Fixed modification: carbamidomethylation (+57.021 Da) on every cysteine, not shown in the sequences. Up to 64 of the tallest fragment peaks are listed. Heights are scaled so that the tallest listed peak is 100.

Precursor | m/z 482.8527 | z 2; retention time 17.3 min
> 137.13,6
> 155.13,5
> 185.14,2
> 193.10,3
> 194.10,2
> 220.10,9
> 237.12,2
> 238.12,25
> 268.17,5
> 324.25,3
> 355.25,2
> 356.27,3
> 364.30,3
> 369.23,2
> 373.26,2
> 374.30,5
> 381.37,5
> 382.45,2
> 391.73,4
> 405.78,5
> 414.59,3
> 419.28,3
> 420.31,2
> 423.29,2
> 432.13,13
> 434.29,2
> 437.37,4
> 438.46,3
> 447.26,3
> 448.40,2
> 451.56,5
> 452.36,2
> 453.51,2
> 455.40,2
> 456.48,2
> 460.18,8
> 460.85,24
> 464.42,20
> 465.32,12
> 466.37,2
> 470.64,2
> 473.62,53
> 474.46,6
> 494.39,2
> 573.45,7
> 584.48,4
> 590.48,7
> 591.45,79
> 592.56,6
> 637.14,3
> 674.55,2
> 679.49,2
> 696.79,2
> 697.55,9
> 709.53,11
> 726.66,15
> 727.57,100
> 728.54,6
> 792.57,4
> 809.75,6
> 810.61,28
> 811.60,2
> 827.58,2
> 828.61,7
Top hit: TK[Label:13C(6)15N(2)]K[Label:13C(6)15N(2)]PILLK[Label:13C(6)15N(2)] 0.99
Mods: a heavy SILAC label on K2, a heavy SILAC label on K3 and a heavy SILAC label on K8 | Molecular formula: C27[13C]18H85N5[15N]6O10 | Calculated mass: 963.6907 Da | Mass error: +0.2 ppm | Intensity explained: 65% | Bonds covered: 5 of 7 | Protein match: DAHP synthetase-chorismate mutase (NWMN_1630, A0A0H3K927) | Protein positions: 224-231 | Taxon: Staphylococcus aureus | Measured neutral mass: 963.691 Da | Order taken from the database: T1-K2, P4-I5
Peaks accounted for: {"y1-H2O": 137.13, "y1": 155.13, "b2-H2O": 220.10, "b2": 238.12, "y2": 268.17, "b3-H2O": 356.27, "b3": 374.30, "y3": 381.37, "precursor-H2O++": 473.62, "y5-H2O": 573.45, "b5": 584.48, "y5": 591.45, "y5 isotope": 592.56, "b6": 697.55, "y6-H2O": 709.53, "y6": 727.57, "y6 isotope": 728.54, "b7-H2O": 792.57, "b7": 810.61, "b7 isotope": 811.60}

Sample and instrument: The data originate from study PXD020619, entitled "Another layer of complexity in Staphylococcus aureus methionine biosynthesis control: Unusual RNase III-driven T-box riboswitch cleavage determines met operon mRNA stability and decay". The origin of the sample is Staphylococcus aureus subsp. aureus str. Newman. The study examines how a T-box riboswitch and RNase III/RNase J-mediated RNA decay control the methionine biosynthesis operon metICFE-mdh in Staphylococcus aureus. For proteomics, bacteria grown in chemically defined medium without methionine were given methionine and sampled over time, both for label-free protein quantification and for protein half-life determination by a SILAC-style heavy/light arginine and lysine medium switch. The protein sample was treated with trypsin for digestion. The fragments were produced by CID. MS2 resolution: low (0.5 m/z tolerance).